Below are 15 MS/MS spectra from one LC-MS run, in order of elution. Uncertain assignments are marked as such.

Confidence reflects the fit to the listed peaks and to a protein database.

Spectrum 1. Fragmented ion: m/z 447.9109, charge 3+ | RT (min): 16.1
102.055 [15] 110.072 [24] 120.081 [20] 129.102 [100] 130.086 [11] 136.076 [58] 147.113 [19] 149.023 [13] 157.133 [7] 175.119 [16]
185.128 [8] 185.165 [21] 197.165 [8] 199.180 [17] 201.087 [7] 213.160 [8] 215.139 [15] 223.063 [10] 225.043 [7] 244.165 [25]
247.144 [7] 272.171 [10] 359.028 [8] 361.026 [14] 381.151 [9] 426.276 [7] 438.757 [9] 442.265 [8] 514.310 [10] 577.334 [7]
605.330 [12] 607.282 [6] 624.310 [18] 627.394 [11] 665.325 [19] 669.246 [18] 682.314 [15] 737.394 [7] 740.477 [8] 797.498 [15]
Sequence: KIAEYLQN(deam)HPK - 0.65 or KIAEYLQ(deam)NHPK - 0.30
Species: Acetivibrio thermocellus
Fragment assignments for the leading candidate:
147.113 → y1
244.165 → y2
624.310 → y5
737.394 → y6
442.265 → b4
605.330 → b5
129.102 → y1-H2O
130.086 → y1-NH3
607.282 → y5-NH3
577.334 → a5
381.151 → internal QN(deam)H
102.055 → imm E
110.072 → imm H
136.076 → imm Y

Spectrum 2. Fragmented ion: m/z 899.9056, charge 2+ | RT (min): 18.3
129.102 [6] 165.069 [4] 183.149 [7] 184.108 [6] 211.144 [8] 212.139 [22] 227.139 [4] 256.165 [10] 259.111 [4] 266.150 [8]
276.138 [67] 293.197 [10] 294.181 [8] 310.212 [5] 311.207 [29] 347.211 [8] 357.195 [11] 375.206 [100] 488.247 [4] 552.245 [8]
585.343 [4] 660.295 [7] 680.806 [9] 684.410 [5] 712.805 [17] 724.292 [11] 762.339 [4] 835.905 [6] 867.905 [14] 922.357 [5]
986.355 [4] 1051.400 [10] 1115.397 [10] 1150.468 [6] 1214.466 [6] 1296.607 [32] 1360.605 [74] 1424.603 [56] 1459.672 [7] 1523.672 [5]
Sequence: M(ox)KVPLVEMDGDEM(diox)TR - 0.60 or M(ox)KVPLVEM(diox)DGDEMTR - 0.30
Species: Acetivibrio thermocellus
Fragment assignments for the leading candidate:
986.355 → y8
1115.397 → y9
1214.466 → y10
1424.603 → y12
712.805 → y12^2
276.138 → b2
375.206 → b3
585.343 → b5
684.410 → b6
1360.605 → b12
680.806 → b12^2
212.139 → b2-CH4SO
259.111 → b2-NH3
311.207 → b3-CH4SO
357.195 → b3-H2O
1296.607 → b12-CH4SO
347.211 → a3
867.905 → p-CH4SO^2
183.149 → internal PL-CO
211.144 → internal PL
310.212 → internal VPL

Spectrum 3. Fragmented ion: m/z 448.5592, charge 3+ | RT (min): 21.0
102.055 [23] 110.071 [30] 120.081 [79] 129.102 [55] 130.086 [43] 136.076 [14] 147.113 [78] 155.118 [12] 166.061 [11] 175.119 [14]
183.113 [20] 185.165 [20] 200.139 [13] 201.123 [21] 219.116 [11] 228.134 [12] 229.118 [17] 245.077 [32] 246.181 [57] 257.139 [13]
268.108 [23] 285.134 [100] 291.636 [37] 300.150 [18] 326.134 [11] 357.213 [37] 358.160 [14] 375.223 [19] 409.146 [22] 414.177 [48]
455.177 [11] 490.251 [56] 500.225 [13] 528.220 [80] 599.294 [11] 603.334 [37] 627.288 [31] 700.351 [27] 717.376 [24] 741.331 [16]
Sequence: FHQ(deam)NVNLDEVK - 0.85 or FHQN(deam)VNLDEVK - 0.15
Bonds covered: 9 of 10 | Species: Coprothermobacter proteolyticus
Fragment assignments for the leading candidate:
147.113 → y1
246.181 → y2
375.223 → y3
490.251 → y4
603.334 → y5
717.376 → y6
285.134 → b2
414.177 → b3
528.220 → b4
627.288 → b5
741.331 → b6
129.102 → y1-H2O
130.086 → y1-NH3
357.213 → y3-H2O
700.351 → y6-NH3
257.139 → a2
500.225 → a4
599.294 → a5
200.139 → internal NL-CO
201.123 → internal LD-CO
228.134 → internal NL
229.118 → internal LD
245.077 → internal DE
358.160 → internal LDE
102.055 → imm E
110.071 → imm H
120.081 → imm F

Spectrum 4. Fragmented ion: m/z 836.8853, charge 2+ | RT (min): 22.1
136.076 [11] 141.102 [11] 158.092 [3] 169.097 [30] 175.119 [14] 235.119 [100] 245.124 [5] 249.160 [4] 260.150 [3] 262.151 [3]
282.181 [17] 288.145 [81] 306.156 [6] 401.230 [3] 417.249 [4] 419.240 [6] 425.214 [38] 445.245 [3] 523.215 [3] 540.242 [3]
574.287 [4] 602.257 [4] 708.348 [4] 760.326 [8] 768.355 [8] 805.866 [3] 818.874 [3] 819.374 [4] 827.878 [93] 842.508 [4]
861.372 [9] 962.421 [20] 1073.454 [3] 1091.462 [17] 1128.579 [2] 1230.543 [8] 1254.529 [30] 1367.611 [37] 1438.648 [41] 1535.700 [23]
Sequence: HPALYQ(deam)TTGYDYSR - 0.99
Bonds covered: 12 of 13 | Species: Acetivibrio thermocellus
Fragment assignments:
175.119 → y1
262.151 → y2
425.214 → y3
540.242 → y4
760.326 → y6
861.372 → y7
962.421 → y8
1091.462 → y9
1254.529 → y10
1367.611 → y11
1438.648 → y12
1535.700 → y13
768.355 → y13^2
235.119 → b2
306.156 → b3
419.240 → b4
158.092 → y1-NH3
245.124 → y2-NH3
523.215 → y4-NH3
1073.454 → y9-H2O
288.145 → b3-H2O
401.230 → b4-H2O
1230.543 → b11-H2O
827.878 → p-H2O^2
141.102 → internal PA-CO
169.097 → internal PA
282.181 → internal PAL
445.245 → internal PALY
574.287 → internal PALYQ(deam)
136.076 → imm Y

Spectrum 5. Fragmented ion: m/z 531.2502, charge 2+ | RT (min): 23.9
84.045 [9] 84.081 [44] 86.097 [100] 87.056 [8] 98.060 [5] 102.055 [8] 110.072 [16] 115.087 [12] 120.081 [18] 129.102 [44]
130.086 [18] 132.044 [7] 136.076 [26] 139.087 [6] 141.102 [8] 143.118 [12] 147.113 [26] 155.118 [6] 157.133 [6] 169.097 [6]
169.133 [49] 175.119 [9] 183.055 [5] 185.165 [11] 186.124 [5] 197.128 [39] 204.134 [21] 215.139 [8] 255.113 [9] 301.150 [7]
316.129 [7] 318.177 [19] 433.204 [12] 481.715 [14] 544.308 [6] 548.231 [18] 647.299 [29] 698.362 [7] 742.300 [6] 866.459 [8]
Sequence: VPW(diox)VDDNGK - 0.90
Bonds covered: 8 of 8 | Species: Acetivibrio thermocellus
Fragment assignments:
147.113 → y1
204.134 → y2
318.177 → y3
433.204 → y4
548.231 → y5
647.299 → y6
481.715 → y8^2
197.128 → b2
129.102 → y1-H2O
130.086 → y1-NH3
186.124 → y2-H2O
301.150 → y3-NH3
169.133 → a2
84.081 → imm K-NH3
87.056 → imm N

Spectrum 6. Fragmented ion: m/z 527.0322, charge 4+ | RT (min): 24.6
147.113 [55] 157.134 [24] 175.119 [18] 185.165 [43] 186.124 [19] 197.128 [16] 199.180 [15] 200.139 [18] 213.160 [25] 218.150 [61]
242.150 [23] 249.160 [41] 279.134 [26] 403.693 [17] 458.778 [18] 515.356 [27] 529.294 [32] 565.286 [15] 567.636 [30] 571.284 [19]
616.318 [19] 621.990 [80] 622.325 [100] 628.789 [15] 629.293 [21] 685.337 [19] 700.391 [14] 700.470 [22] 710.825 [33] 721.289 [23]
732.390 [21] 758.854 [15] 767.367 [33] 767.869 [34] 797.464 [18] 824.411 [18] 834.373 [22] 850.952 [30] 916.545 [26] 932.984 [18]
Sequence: GAIYDGRDNLNSEK(cam)ALIAK - 0.40
Fragment assignments:
147.113 → y1
218.150 → y2
515.356 → y5
700.470 → y6
916.545 → y8
458.778 → y8^2
529.294 → y14^3
850.952 → y15^2
567.636 → y15^3
621.990 → y16^3
242.150 → b3
200.139 → y2-H2O
622.325 → y16^3 13C

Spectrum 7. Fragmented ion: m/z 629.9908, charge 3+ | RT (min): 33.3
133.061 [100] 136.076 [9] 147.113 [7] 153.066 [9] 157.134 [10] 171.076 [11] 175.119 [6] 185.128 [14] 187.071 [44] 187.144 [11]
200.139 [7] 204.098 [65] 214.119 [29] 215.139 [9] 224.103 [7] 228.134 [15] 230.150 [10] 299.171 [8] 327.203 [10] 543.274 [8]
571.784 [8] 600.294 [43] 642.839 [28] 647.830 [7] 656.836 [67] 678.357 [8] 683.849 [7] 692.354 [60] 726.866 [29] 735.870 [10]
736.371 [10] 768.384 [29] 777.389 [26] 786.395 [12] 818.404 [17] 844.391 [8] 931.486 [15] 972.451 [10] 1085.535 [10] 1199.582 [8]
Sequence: TKDSFGHAQLGGLASTLAN - 0.99
Bonds covered: 12 of 18 | Species: Acetivibrio thermocellus
Fragment assignments:
133.061 → y1
204.098 → y2
230.150 → b2
844.391 → b8
972.451 → b9
1085.535 → b10
543.274 → b10^2
571.784 → b11^2
1199.582 → b12
600.294 → b12^2
656.836 → b13^2
692.354 → b14^2
735.870 → b15^2
786.395 → b16^2
187.071 → y2-NH3
299.171 → y3-H2O
647.830 → b13-H2O^2
726.866 → b15-H2O^2
777.389 → b16-H2O^2
157.134 → internal LA-CO
185.128 → internal LA
187.144 → internal TL-CO
215.139 → internal TL
228.134 → internal LGG
736.371 → b15^2 13C

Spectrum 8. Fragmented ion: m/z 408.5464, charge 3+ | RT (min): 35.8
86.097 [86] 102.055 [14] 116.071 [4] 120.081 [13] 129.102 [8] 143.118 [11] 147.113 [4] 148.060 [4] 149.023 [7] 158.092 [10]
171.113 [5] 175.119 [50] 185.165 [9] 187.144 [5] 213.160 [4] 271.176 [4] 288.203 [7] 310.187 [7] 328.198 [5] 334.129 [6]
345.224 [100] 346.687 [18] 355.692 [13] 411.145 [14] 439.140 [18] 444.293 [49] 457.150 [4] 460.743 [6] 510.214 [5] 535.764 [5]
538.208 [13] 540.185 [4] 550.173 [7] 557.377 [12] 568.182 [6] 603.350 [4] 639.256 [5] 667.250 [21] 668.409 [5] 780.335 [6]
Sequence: VGEEVEIVGLR, carrying an aluminium ion in place of three protons (+23.958 Da) at an undetermined site - 0.90
Species: Coprothermobacter proteolyticus
Fragment assignments:
175.119 → y1
288.203 → y2
345.224 → y3
444.293 → y4
557.377 → y5
355.692 → y6^2
667.250 → b6
780.335 → b7
158.092 → y1-NH3
271.176 → y2-NH3
328.198 → y3-NH3
346.687 → y6-H2O^2
460.743 → y8-H2O^2
129.102 → a2
639.256 → a6
143.118 → internal GL-CO
171.113 → internal GL
185.165 → internal IV-CO
213.160 → internal IV
86.097 → imm L/I
102.055 → imm E

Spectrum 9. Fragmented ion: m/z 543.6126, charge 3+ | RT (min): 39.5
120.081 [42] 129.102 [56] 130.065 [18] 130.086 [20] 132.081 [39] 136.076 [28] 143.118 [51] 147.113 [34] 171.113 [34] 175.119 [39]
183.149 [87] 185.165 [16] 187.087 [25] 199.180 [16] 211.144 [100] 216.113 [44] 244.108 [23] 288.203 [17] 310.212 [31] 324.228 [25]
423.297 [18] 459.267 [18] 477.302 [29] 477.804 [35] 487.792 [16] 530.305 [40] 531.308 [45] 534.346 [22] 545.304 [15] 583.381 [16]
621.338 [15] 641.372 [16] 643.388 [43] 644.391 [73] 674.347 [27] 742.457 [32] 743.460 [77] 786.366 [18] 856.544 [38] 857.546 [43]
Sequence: PLAAGM(ox)VDALEEAGIR - 0.50
Fragment assignments:
175.119 → y1
288.203 → y2
545.304 → y5
674.347 → y6
211.144 → b2
183.149 → a2

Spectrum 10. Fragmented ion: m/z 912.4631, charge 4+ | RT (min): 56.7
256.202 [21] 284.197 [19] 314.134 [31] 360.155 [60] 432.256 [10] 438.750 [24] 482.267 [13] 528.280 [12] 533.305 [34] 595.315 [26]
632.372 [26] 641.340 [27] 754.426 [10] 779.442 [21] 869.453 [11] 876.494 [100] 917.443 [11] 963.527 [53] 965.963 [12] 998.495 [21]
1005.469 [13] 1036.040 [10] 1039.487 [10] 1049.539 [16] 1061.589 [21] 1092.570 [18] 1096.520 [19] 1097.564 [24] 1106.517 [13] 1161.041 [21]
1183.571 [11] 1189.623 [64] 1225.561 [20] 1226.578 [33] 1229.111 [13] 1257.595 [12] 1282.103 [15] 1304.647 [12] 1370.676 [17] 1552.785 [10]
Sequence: YVQHILDEVC(cam)ITVNKN(deam)GIPFDPESPFVTSGIR selected as M+1 - 0.80 or YVQHILDEVC(cam)ITVN(deam)KNGIPFDPESPFVTSGIR selected as M+1 - 0.10
Species: Acetivibrio thermocellus
Fragment assignments for the leading candidate:
432.256 → y4
533.305 → y5
632.372 → y6
779.442 → y7
876.494 → y8
438.750 → y8^2
963.527 → y9
482.267 → y9^2
1092.570 → y10
1189.623 → y11
595.315 → y11^2
1304.647 → y12
641.340 → b5
754.426 → b6
869.453 → b7
998.495 → b8
1097.564 → b9
1257.595 → b10
1370.676 → b11
1049.539 → b18^2
1229.111 → b21^2
1552.785 → b13-H2O
314.134 → internal PES
360.155 → internal PFD

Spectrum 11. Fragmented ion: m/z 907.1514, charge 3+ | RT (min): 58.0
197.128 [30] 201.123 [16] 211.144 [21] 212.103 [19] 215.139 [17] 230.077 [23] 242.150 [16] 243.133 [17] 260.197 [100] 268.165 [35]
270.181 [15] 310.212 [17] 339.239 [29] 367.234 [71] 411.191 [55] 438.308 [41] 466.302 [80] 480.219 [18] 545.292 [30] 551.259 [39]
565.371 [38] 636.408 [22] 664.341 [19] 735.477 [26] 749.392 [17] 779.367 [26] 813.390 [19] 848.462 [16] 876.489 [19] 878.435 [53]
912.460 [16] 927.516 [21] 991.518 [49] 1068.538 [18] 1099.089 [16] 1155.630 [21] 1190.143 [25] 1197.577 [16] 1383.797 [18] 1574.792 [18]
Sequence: unassigned

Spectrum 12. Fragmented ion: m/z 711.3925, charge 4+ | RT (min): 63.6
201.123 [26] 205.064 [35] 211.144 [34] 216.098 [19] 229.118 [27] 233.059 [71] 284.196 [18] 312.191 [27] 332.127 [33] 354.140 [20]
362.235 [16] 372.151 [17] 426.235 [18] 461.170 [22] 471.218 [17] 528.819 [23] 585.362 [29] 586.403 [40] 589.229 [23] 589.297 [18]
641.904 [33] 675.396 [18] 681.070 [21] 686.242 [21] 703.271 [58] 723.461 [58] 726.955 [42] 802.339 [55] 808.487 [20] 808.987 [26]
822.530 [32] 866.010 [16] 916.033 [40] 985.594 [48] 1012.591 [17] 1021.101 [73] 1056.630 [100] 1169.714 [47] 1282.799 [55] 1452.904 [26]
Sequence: unidentified

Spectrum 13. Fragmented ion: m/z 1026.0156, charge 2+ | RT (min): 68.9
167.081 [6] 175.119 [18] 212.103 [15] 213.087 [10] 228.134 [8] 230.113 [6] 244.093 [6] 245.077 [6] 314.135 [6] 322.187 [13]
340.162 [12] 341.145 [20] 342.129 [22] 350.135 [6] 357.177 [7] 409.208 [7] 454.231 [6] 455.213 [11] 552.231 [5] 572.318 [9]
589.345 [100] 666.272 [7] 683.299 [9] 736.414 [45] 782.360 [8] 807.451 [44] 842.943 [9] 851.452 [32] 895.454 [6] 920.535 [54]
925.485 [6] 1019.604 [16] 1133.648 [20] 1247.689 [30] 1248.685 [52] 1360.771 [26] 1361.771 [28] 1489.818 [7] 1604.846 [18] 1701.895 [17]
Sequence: SDFPN(deam)Q(deam)INNVLAFPGIFR - 0.85 or SDFPN(deam)QIN(deam)NVLAFPGIFR - 0.15
Bonds covered: 13 of 17
Fragment assignments for the leading candidate:
175.119 → y1
322.187 → y2
589.345 → y5
736.414 → y6
807.451 → y7
920.535 → y8
1019.604 → y9
1133.648 → y10
1247.689 → y11
1360.771 → y12
1489.818 → y13
1604.846 → y14
1701.895 → y15
851.452 → y15^2
350.135 → b3
572.318 → y5-NH3
842.943 → y15-NH3^2
213.087 → internal PN(deam)
228.134 → internal IN
245.077 → internal N(deam)Q(deam)
342.129 → internal PN(deam)Q(deam)
357.177 → internal Q(deam)IN
455.213 → internal PN(deam)Q(deam)I
683.299 → internal PN(deam)Q(deam)INN
1361.771 → y12 13C

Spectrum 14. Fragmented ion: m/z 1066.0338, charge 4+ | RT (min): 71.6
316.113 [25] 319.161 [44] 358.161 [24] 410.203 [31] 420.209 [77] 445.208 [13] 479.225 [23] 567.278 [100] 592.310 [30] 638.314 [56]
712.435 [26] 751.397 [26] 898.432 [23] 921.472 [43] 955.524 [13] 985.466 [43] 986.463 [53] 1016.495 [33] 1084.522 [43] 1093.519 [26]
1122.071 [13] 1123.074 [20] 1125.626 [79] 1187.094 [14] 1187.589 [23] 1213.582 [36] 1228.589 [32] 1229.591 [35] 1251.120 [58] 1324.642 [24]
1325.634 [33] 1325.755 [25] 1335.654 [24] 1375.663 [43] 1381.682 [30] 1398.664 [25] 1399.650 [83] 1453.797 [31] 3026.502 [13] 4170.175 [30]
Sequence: Q(deam)AVQSIMEDKVFGEAGNKVVIEEFLVGQ(deam)EVSM(ox)LAFTDGK - 0.50 or QAVQSIMEDKVFGEAGN(deam)KVVIEEFLVGQEVSM(ox)LAFTDGK selected as M+1 - 0.25 or QAVQSIMEDKVFGEAGN(deam)KVVIEEFLVGQ(deam)EVSM(ox)LAFTDGK - 0.05
Fragment assignments for the leading candidate:
319.161 → y3
420.209 → y4
567.278 → y5
638.314 → y6
751.397 → y7
898.432 → y8
985.466 → y9
1084.522 → y10
1213.582 → y11
1399.650 → y13
1123.074 → b21^2
1187.589 → b22^2
921.472 → y9-CH4SO
410.203 → b4-H2O
316.113 → internal GQ(deam)E
358.161 → internal Q(deam)EV

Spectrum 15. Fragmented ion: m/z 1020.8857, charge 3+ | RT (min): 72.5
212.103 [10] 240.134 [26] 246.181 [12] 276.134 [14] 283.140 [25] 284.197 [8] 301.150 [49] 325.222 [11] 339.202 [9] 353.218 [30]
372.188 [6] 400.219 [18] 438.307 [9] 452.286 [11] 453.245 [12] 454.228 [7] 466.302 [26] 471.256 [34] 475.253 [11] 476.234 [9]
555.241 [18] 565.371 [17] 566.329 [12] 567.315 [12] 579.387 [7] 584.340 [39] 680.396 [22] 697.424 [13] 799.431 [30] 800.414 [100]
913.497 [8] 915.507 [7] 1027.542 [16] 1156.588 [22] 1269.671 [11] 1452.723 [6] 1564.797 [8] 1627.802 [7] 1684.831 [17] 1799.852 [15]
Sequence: NSVVAIIPAAILVDGPC(cam)TIENIPN(deam)INDVK - 0.50 or NSVVAIIPAAILVDGPC(cam)TIENIPNIN(deam)DVK - 0.45
Species: Acetivibrio thermocellus
Fragment assignments for the leading candidate:
246.181 → y2
475.253 → y4
800.414 → y7
913.497 → y8
1027.542 → y9
1156.588 → y10
1269.671 → y11
1627.802 → y14
1684.831 → y15
1799.852 → y16
301.150 → b3
400.219 → b4
471.256 → b5
584.340 → b6
697.424 → b7
283.140 → b3-H2O
453.245 → b5-H2O
454.228 → b5-NH3
566.329 → b6-H2O
567.315 → b6-NH3
680.396 → b7-NH3
240.134 → internal PAA
284.197 → internal VAI
353.218 → internal IPAA
466.302 → internal PAAIL
555.241 → internal PN(deam)IND
565.371 → internal PAAILV

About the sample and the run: The digesting enzyme was trypsin. Precursors were fragmented using HCD; instrument: Q Exactive.